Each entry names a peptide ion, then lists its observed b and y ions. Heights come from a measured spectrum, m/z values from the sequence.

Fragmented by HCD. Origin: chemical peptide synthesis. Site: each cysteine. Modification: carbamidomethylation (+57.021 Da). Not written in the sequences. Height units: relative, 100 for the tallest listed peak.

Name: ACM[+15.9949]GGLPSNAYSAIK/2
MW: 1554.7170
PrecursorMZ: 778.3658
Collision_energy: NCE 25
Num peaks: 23
147.113 3 y1
232.075 9 b2
260.197 2 y2
331.234 2 y3
379.110 5 b3
418.266 5 y4
436.132 3 b4
475.751 1 y9++
493.153 7 b5
581.329 3 y5
606.237 32 b6
652.366 2 y6
662.832 12 y13++
742.847 6 y14++
766.409 2 y7
853.441 3 y8
950.494 100 y9
975.402 1 b10
1063.578 6 y10
1120.600 5 y11
1138.466 1 b11
1177.621 16 y12
1324.657 7 y13

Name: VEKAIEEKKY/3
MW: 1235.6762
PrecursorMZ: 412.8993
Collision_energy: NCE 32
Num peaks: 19
182.081 39 y1
219.639 3 y3++
229.118 34 b2
284.160 5 y4++
310.176 100 y2
348.682 2 y5++
357.213 5 b3
405.224 10 y6++
428.250 27 b4
438.271 59 y3
440.742 14 y7++
504.790 80 y8++
541.334 6 b5
567.314 40 y4
569.311 50 y9++
670.377 4 b6
696.356 65 y5
809.440 44 y6
880.477 83 y7

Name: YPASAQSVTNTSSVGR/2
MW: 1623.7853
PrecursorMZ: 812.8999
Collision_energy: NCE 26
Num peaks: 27
175.119 3 y1
232.140 17 y2
261.123 27 b2
331.209 5 y3
332.160 28 b3
418.241 9 y4
419.193 18 b4
490.230 22 b5
505.273 12 y5
606.321 12 y6
618.288 29 b6
647.323 1 y13++
682.842 5 y14++
705.320 11 b7
720.363 17 y7
731.368 98 y15++
804.389 100 b8
821.411 76 y8
905.436 3 b9
920.480 30 y9
1007.512 68 y10
1120.527 3 b11
1135.570 46 y11
1206.607 27 y12
1293.639 33 y13
1364.676 22 y14
1393.659 2 b14

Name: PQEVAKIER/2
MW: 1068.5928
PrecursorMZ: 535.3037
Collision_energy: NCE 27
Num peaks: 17
175.119 15 y1
226.119 73 b2
304.162 6 y2
355.161 38 b3
417.246 11 y3
422.748 5 y7++
454.230 19 b4
486.777 49 y8++
525.267 8 b5
545.341 17 y4
616.378 39 y5
653.362 3 b6
715.446 35 y6
766.446 2 b7
844.489 100 y7
895.488 6 b8
972.547 19 y8

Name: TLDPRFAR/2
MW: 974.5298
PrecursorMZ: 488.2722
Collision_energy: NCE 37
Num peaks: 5
175.119 4 y1
215.139 1 b2
275.166 1 y4++
323.693 100 y5++
393.224 4 y3

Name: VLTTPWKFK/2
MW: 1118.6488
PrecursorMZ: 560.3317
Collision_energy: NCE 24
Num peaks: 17
147.113 5 y1
213.160 47 b2
294.181 6 y2
314.207 10 b3
353.208 5 y5++
403.732 3 y6++
415.255 5 b4
422.276 2 y3
454.255 36 y7++
510.797 28 y8++
608.355 2 y4
705.408 48 y5
806.456 19 y6
826.482 2 b7
907.504 100 y7
973.551 6 b8
1020.588 5 y8

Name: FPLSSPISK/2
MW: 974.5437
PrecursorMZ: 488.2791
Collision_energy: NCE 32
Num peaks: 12
147.113 10 y1
234.145 24 y2
245.128 21 b2
347.229 3 y3
358.213 4 b3
414.745 100 y8++
444.282 28 y4
531.314 16 y5
618.346 92 y6
731.430 81 y7
742.413 2 b7
828.483 32 y8

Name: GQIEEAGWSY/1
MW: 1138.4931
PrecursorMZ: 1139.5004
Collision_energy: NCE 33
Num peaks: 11
182.081 3 y1
186.087 100 b2
269.113 17 y2
299.171 34 b3
428.214 19 b4
455.193 13 y3
557.257 11 b5
628.294 9 b6
685.315 12 b7
871.394 8 b8
958.427 7 b9

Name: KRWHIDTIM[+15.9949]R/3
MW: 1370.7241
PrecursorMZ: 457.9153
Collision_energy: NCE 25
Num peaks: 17
175.119 21 y1
285.203 4 b2
304.674 56 b4++
322.154 4 y2
361.216 100 b5++
382.702 6 y6++
418.730 51 b6++
435.238 10 y3
451.232 7 y7++
469.254 10 b7++
525.796 6 b8++
536.286 36 y4
599.313 9 b9++
608.342 47 b4
622.322 11 y9++
651.313 88 y5
764.397 20 y6